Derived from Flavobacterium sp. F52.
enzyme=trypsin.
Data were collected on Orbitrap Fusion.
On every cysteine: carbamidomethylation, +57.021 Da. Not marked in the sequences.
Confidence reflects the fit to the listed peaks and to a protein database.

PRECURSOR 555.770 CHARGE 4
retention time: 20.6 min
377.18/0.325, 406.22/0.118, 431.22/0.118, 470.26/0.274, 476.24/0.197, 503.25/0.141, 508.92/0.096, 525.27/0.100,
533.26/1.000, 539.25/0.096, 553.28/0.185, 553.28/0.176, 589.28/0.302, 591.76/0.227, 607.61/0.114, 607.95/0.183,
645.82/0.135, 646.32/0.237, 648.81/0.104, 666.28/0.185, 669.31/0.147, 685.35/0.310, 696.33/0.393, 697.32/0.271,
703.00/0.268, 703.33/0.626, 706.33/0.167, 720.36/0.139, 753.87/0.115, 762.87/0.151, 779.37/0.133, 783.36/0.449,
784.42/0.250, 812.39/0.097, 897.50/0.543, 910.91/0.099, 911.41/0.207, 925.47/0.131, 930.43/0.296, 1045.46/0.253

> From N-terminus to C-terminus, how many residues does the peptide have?
Residue count: 20.

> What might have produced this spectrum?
{"LTGKHETASIHDFSYGVSDR": 0.99}

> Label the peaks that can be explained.
377.18 y3 +SDR, 476.24 y4 +V, 533.26 y5 +G, 696.33 y6 +Y, 783.36 y7 +S, 930.43 y8 +F, 1045.46 y9 +D, 591.76 y10++ +H, 910.91 y16++, 607.61 y16+++, 669.31 y18+++ +GK, 703.00 y19+++ +T, 925.47 b9, 645.82 b12++ +IHD, 762.87 b14++ +FS, 508.92 b14+++, 753.87 b14-H2O++, 607.95 y16+++ isotope, 703.33 y19+++ isotope, 911.41 y16++ isotope
Probably mixed in: TILVSQPEPK, charge 2, m/z 556.32; its peaks: 470.26 y4, 685.35 y6, 784.42 y7, 897.50 y8